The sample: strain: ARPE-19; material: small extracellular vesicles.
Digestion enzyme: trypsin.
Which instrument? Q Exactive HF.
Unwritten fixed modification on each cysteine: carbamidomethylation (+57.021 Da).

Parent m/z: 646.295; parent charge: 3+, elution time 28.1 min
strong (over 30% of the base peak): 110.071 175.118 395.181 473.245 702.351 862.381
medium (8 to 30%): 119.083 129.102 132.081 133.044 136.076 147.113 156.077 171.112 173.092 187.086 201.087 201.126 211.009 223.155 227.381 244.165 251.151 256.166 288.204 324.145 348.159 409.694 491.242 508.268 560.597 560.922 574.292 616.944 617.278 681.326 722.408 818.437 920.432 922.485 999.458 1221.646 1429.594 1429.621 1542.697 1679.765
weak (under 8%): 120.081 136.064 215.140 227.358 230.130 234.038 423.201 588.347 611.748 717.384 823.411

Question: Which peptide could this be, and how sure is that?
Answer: AWHLAETEHCGATPSNR
Match probability: 99%

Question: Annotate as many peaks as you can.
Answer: [(110.071, "immonium H"), (133.044, "immonium C(cam)"), (173.092, "int AT"), (175.118, "y1"), (201.087, "int AE"), (223.155, "int HL-CO"), (230.130, "a2"), (251.151, "int HL"), (324.145, "int WH"), (395.181, "b3"), (473.245, "y4"), (508.268, "b4"), (574.292, "y5"), (702.351, "y7"), (862.381, "y8"), (920.432, "b8-H2O"), (1429.621, "y13"), (1542.697, "y14"), (1679.765, "y15")]

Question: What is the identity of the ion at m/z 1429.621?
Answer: What appears at m/z 1429.621 is y13, namely the last 13 residues (AETEHCGATPSNR), charge 1+.